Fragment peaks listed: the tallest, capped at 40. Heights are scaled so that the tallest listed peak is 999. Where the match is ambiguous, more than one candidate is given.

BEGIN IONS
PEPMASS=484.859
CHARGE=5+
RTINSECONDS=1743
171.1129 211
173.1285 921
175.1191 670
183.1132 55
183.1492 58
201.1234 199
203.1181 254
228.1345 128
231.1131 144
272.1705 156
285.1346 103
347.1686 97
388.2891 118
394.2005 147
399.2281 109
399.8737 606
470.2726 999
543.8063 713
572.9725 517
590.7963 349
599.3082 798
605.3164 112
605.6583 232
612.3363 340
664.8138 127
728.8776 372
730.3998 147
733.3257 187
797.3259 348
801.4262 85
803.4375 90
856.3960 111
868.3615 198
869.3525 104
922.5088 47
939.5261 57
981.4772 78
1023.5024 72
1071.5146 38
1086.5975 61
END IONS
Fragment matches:
ion	m/z
y1 +R	175.1191
y10^2	599.3082
y10^3	399.8737
b8^2	470.2726
b9 +F	1086.5975
b9^2	543.8063
b10^2 +H	612.3363
y10-NH3^2	590.7963
b8-NH3	922.5088
int(SL-CO)	173.1285
int(SL-H2O)	183.1132
int(SL)	201.1234
int(FH)	285.1346
Peptide: RRPSLLSEFHPGSDRPQERR
Confidence in the match: 0.60
Also possible: none of these [0.40]
Observed mass: 2419.259 Da

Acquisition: Sample source (organism): Mus musculus. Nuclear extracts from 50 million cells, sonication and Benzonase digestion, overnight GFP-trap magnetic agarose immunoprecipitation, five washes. Sample details: material: nuclear extract; extract: GFP-trap immunoprecipitate. The proteins had been digested by trypsin. MS/MS on Q Exactive HF-X, fragmentation by HCD.